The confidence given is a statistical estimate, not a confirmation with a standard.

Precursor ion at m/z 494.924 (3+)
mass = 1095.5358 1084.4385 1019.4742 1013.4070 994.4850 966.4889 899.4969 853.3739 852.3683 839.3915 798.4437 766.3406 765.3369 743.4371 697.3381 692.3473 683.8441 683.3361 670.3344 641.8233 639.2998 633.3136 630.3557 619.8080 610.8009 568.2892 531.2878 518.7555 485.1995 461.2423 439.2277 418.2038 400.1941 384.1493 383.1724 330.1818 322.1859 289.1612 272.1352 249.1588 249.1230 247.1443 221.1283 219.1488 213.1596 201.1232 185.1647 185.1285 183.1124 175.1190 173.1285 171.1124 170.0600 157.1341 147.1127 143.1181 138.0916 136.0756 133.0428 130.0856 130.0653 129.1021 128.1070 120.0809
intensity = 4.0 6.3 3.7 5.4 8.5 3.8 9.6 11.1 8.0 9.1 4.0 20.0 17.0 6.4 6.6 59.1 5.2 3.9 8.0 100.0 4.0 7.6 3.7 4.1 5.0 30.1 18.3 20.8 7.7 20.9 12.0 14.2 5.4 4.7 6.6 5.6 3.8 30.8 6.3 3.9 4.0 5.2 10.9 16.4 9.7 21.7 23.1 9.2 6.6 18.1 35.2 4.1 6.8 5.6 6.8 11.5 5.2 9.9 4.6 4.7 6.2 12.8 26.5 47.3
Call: VTFVDTPGIIENR and a sodium ion in place of a proton (+21.982 Da), position not fixed by the fragments (prob. 90%)
From protein: Sarcalumenin (Srl, Q7TQ48)
Measured neutral mass: 1481.750 Da
Identified fragments: y11++ (641.8233); y12++ (692.3473); imm F (120.0809); a2 (173.1285); y2 (289.1612); y10++ (568.2892); b2 (201.1232); y9++ (518.7555); y4 (531.2878); y1 (175.1190); internal FV-CO (219.1488); y3 (418.2038); internal GI-CO (143.1181); internal TF-CO (221.1283); y8 (899.4969); b8 (839.3915); internal TFVD[Cation:Na] (485.1995); y11-NH3++ (633.3136); b2-H2O (183.1124); y2-NH3 (272.1352); b3-H2O (330.1818); y3-H2O (400.1941); internal FV (247.1443); y12-H2O++ 13C (683.8441); internal GI (171.1124); internal TF (249.1230); y7 (798.4437); y12-H2O++ (683.3361); y9-NH3 (1019.4742)

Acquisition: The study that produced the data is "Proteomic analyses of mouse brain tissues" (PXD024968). Sample: Mus musculus. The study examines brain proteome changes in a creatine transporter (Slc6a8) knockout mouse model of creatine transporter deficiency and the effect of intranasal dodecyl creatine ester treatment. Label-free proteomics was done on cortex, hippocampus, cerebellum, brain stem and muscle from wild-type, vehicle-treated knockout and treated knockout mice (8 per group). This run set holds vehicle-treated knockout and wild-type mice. Enzymatic digestion was performed using trypsin. Instrument used: Q Exactive HF. Fragmentation used: HCD.